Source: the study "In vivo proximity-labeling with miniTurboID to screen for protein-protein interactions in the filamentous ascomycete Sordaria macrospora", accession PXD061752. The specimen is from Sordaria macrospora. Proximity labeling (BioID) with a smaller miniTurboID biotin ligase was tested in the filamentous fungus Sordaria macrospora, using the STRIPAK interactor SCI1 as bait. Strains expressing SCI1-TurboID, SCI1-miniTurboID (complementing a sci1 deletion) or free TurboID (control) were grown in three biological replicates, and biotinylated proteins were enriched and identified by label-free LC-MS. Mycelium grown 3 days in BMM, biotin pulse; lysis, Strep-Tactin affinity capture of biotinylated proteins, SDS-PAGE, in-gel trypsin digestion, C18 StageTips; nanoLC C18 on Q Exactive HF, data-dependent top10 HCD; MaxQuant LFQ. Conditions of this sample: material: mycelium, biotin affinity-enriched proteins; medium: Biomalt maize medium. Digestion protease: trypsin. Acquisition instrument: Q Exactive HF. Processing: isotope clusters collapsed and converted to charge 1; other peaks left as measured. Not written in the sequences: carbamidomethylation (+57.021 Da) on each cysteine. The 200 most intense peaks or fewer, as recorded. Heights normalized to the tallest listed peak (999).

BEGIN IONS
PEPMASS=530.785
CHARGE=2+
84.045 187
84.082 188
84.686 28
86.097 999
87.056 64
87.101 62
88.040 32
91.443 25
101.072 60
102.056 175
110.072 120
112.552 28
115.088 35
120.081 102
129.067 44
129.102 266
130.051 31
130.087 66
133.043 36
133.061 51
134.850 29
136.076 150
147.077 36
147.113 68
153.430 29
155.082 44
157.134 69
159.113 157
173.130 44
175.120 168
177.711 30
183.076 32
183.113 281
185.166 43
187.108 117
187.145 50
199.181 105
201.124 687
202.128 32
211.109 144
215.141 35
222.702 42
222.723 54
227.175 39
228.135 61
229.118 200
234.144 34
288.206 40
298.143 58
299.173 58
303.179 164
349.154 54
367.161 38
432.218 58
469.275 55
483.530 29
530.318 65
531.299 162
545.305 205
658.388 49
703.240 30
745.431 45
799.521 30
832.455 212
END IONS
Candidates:
1) EVSSILEQR: 99%
Modifications: none; Share of listed intensity explained: 58%; Source protein: ATP synthase subunit alpha (SMACR_05959, A0A8S8ZW40); Peptide ends: one end was not made by the enzyme
Assigned peaks:
  84.05 imm. E-H2O
  86.10 imm. L/I
  87.10 imm. L/I M+1
  101.07 imm. Q
  102.06 a1
  159.11 int(VS-CO)
  175.12 y1
  187.11 int(VS)
  199.18 int(IL-CO)
  201.12 a2
  202.13 a2 M+1
  211.11 b2-H2O
  227.18 int(IL)
  229.12 b2
  298.14 b3-H2O
  303.18 y2
  432.22 y3
  545.31 y4
  658.39 y5
  745.43 y6
  832.46 y7